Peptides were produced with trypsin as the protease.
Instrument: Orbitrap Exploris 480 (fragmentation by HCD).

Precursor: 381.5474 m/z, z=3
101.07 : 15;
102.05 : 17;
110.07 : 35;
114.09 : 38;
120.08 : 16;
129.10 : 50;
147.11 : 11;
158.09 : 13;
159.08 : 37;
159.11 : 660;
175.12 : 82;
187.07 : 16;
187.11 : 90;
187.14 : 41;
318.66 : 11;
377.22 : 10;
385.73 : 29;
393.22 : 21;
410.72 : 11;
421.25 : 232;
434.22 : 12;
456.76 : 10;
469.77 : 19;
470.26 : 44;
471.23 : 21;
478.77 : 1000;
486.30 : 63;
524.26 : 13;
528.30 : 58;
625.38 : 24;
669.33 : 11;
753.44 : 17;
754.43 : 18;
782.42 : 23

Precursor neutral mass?
First m/z − 1.00728, then × 3: 1141.620 Da.

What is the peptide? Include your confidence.
1. SVDAQRPTLR (confident, 99%)

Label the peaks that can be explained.
Imm-Q at 101.07, y1-NH3 at 158.09, internal DA-CO at 159.08, a2 at 159.11, y1 at 175.12, internal DA at 187.07, b2 at 187.11, y6-NH3++ at 377.22, y6++ at 385.73, y7++ at 421.25, y8-H2O++ at 469.77, y8-NH3++ at 470.26, internal DAQR at 471.23, y8++ at 478.77, y4 at 486.30, y9++ at 528.30, y5-NH3 at 625.38, y6-NH3 at 753.44